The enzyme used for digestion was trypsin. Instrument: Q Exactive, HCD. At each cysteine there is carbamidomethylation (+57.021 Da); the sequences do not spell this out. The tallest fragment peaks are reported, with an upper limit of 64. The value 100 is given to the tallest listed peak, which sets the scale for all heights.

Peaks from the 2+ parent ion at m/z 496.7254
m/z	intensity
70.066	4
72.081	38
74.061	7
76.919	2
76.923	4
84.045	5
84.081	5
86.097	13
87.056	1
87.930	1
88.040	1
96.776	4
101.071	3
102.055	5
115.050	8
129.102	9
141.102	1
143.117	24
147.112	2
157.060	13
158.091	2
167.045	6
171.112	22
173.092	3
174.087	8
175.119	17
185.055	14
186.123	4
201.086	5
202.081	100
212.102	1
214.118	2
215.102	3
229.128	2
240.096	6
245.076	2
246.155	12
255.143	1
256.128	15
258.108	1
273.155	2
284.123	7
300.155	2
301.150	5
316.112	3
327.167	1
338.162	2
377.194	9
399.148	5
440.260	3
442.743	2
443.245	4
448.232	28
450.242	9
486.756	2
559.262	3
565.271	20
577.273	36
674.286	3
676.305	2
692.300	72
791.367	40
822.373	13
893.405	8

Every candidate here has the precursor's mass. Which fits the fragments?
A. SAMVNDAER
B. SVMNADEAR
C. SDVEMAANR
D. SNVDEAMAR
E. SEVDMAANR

D

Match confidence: high
Labelled peaks:
72.08: V immonium
84.05: E-H2O immonium
87.06: N immonium
88.04: D immonium
102.06: E immonium
158.09: y1-NH3
173.09: internal EA-CO
174.09: a2
175.12: y1
185.06: b2-NH3
186.12: internal NV-CO
201.09: internal EA
202.08: b2
214.12: internal NV
215.10: internal VD
229.13: y2-NH3
245.08: internal DE
246.16: y2
273.16: a3
284.12: b3-NH3
301.15: b3
316.11: internal DEA
377.19: y3
399.15: b4-NH3
448.23: y4
559.26: y5-H2O
577.27: y5
674.29: y6-H2O
692.30: y6
791.37: y7